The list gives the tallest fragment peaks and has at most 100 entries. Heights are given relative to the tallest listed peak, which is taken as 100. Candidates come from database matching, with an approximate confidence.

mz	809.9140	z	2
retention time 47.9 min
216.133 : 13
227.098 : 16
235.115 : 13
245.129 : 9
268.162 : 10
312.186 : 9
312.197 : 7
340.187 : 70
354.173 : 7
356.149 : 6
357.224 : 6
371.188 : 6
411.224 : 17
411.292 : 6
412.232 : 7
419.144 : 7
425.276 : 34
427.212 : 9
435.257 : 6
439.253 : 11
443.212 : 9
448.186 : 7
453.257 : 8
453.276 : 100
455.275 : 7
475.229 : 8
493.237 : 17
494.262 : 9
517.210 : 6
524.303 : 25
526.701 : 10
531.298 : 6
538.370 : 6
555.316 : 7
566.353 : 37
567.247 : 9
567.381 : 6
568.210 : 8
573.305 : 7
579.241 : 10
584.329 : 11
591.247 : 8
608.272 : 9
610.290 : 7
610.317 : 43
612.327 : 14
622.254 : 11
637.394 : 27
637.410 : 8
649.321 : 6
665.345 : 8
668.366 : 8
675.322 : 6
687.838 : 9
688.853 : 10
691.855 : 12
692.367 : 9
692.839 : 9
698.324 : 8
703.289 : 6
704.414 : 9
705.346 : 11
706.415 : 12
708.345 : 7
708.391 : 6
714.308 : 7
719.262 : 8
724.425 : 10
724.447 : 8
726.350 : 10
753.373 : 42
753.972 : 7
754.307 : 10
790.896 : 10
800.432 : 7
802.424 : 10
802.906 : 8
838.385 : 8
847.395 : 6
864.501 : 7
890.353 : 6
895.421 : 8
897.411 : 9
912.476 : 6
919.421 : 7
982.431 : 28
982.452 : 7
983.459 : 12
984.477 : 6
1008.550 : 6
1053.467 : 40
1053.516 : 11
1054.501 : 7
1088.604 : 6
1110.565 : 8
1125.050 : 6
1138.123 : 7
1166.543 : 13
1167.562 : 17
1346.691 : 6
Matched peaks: {"a(3)": 312.197, "b(3)": 340.187, "a(4)": 425.276, "b(4)-18": 435.257, "b(4)": 453.276, "y(4)-18": 475.229, "y(4)": 493.237, "b(5)": 566.353, "y(5)-17": 591.247, "y(5)": 608.272, "b(6)": 637.394, "b(7)-18": 706.415, "b(7)": 724.425, "y(14)^2": 753.373, "y(7)": 838.385, "b(9)": 912.476, "y(9)": 982.431, "y(10)": 1053.467, "y(11)": 1166.543}
Proposed sequence: IPELLASGMVDNMTK (prob. 99%)
Modifications: none
Mass error: +1.7 ppm
Explained intensity: 40%
Cleavages seen: 10 of 14
Source protein: Leukocyte elastase inhibitor (SERPINB1, P30740)
Location: 144-158
Stretches of unproven order: P2-E3, N12-K15

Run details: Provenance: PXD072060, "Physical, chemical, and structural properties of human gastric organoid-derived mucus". Species in the dataset: Homo sapiens and Sus scrofa domesticus. Protease for the digest: trypsin. For these measurements the instrument was Bruker Daltonics timsTOF series.